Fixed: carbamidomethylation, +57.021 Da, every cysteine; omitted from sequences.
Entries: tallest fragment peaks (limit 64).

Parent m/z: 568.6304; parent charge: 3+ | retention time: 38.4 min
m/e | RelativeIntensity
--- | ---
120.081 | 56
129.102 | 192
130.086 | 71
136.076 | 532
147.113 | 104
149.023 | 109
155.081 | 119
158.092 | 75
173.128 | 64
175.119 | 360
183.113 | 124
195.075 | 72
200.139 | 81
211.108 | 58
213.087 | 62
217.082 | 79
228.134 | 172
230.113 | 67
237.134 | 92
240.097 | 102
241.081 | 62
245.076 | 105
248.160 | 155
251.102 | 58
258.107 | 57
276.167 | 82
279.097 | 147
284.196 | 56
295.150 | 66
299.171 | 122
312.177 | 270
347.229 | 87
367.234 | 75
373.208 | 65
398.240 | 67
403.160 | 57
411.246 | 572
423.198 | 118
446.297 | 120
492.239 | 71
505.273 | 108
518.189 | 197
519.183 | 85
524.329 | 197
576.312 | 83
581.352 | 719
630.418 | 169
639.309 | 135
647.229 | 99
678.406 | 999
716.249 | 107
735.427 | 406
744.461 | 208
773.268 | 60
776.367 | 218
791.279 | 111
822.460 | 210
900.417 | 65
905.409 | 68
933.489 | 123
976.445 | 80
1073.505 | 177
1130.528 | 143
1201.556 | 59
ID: QVVHNLIEEHSAATR
Reliability: highly likely
Lower-ranked matches: nothing close
Calculated mass: 1702.8751 Da | Error: -3.3 ppm | Backbone bonds with an ion: 5 of 14 | From protein: Tubulin gamma chain (A0A3Q0KEB3) | Location: 410-424 | Precursor neutral mass: 1702.869 Da | Order not fixed by the main ion series: Q1-V2, V3-I7, E8-H10, S11-A13
Fragment ions: 158.092 -> y1-NH3, 175.119 -> y1, 200.139 -> a2, 211.108 -> b2-NH3, 228.134 -> b2, 276.167 -> y2, 505.273 -> y5, 900.417 -> y8

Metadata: Species: Schistosoma mansoni. Sample details: material: male head; time: adult, 45 days after mouse infection; sex: male. The digesting enzyme was trypsin.